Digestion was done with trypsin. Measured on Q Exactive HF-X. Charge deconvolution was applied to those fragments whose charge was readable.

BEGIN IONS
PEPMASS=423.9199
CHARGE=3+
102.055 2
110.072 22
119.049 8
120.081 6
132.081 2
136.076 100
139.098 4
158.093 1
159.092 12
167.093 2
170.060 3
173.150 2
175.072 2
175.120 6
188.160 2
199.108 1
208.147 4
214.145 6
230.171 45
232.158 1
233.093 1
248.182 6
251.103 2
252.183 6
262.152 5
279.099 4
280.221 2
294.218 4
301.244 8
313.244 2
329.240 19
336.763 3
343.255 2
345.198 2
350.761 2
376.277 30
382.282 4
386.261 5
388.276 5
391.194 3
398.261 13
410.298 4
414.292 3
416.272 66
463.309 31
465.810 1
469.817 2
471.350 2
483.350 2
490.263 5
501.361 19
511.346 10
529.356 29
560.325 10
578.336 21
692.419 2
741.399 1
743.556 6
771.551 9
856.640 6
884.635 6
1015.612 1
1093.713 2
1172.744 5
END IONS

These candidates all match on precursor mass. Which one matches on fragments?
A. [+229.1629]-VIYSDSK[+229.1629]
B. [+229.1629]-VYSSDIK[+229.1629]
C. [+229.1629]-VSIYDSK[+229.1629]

Pick C, [+229.1629]-VSIYDSK[+229.1629]. The matched b and y ions number 6 for A, 2 for B and 9 for C.

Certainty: confident
What each peak is: y_1 +K[+229.1629] at 376.28, y_2 +S at 463.31, y_2++ at 232.16, y_3 +D at 578.34, y_4 +Y at 741.40, b_1 +[+229.1629]-V at 329.24, b_2 +S at 416.27, b_3 +I at 529.36, b_4 +Y at 692.42, y_3-H2O at 560.33, b_2-H2O at 398.26, b_3-H2O at 511.35, a_1 at 301.24, a_2 at 388.28, a_3 at 501.36, internal-YD-CO at 251.10, internal-YD at 279.10, imm(Y) at 136.08, cleaved tag at 230.17